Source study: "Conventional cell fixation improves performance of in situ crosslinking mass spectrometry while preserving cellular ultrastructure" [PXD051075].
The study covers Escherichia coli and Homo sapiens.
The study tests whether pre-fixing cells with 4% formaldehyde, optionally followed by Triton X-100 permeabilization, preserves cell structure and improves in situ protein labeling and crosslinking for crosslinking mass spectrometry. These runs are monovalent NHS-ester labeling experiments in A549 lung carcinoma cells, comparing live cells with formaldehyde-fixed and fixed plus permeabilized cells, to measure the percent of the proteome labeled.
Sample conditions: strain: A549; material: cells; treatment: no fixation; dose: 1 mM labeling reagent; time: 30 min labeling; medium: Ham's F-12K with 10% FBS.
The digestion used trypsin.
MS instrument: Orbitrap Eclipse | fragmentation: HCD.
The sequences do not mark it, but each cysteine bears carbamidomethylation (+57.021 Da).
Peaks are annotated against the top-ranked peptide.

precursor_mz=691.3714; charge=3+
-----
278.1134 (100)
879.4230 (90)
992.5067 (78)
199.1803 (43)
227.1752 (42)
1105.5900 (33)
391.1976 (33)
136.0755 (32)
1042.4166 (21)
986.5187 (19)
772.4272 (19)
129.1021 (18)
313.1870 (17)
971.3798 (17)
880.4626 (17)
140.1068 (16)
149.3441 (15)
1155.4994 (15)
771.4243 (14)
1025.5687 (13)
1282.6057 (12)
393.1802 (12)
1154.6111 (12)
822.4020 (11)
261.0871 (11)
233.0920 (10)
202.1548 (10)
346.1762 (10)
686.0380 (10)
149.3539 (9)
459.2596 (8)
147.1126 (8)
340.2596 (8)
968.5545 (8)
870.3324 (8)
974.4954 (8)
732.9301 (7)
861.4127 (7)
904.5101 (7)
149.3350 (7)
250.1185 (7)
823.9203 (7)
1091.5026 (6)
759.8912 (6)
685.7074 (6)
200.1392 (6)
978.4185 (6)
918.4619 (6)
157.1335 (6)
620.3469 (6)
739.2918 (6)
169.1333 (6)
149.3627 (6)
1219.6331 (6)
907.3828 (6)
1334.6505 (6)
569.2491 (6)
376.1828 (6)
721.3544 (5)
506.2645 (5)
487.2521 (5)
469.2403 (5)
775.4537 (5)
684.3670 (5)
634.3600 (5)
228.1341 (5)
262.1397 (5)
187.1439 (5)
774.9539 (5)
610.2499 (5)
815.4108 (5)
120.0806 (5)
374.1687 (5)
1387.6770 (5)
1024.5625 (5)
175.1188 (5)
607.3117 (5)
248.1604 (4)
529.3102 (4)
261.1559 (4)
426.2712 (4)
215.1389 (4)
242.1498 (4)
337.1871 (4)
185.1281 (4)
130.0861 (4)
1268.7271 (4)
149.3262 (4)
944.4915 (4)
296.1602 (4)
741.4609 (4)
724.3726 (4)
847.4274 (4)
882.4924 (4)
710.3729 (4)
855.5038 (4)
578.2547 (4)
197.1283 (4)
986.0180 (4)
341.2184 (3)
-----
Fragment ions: 147.1126 [y1+ +K]; 248.1604 [y2+ +T]; 847.4274 [y7+]; 918.4619 [y8+ +A]; 1334.6505 [y12+]; 724.3726 [y13++ +L]; 759.8912 [y14++ +A]; 823.9203 [y15++ +Q]; 880.4626 [y16++ +L]; 944.4915 [y17++ +Q]; 313.1870 [b2+ +K[Propionyl]Q]; 426.2712 [b3+ +L]; 129.1021 [y1-H2O+]; 130.0861 [y1-NH3+]; 815.4108 [y15-NH3++]; 296.1602 [b2-NH3+]; 157.1335 [a1+]
Leading candidate: K[Propionyl]QLQALSSELAQARDETK 0.40
Observed mass: 2071.092 Da